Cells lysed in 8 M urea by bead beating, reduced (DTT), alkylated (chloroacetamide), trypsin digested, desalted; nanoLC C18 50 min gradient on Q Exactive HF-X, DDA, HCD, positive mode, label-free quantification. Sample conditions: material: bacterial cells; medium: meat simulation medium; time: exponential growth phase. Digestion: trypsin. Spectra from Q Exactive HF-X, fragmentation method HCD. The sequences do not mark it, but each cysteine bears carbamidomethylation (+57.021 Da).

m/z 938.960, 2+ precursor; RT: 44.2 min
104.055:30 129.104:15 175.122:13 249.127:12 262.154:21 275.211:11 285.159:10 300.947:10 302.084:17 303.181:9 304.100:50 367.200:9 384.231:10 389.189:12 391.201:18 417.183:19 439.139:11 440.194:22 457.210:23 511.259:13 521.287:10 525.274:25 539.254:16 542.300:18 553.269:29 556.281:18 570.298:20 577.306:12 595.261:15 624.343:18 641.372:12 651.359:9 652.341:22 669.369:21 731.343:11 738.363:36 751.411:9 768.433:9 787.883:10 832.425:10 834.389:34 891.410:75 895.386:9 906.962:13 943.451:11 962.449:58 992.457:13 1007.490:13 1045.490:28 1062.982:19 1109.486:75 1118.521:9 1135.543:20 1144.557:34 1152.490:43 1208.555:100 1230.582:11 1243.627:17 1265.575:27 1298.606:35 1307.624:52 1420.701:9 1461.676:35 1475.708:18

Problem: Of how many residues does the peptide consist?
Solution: A total of 18 residues.

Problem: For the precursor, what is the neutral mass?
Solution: Subtract 1.00728 from the m/z and multiply the result by 2: 1875.905 Da.

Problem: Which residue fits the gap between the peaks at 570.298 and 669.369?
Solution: Observed 99.071, residue mass 99.068, matched to valine (V).

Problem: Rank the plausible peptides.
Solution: IGDGNLVVM[+15.9949]AGPCSVESR - very strong, 99%

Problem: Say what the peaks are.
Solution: 104.055 [Imm-M] | 175.122 [y1] | 262.154 [y2] | 285.159 [int. GNL] | 384.231 [int. GNLV] | 391.201 [y3] | 457.210 [b5] | 542.300 [a6] | 553.269 [b6-NH3] | 570.298 [b6] | 577.306 [y5] | 641.372 [a7] | 651.359 [b7-H2O] | 652.341 [b7-NH3] | 669.369 [b7] | 751.411 [b8-NH3] | 768.433 [b8] | 787.883 [y15-NH3++] | 834.389 [y7] | 891.410 [y8] | 906.962 [p-CH4SO++] | 962.449 [y9] | 1045.490 [y10-CH4SO] | 1109.486 [y10] | 1144.557 [y11-CH4SO] | 1208.555 [y11] | 1243.627 [y12-CH4SO] | 1307.624 [y12] | 1420.701 [y13]
Probable second peptide in the scan: GDMIYYQDEEIMDKK, 2+, precursor 939.43. Ions: 275.211 [y2] | 304.100 [b3] | 417.183 [b4] | 1007.490 [y8] | 1135.543 [y9] | 1298.606 [y10] | 1461.676 [y11]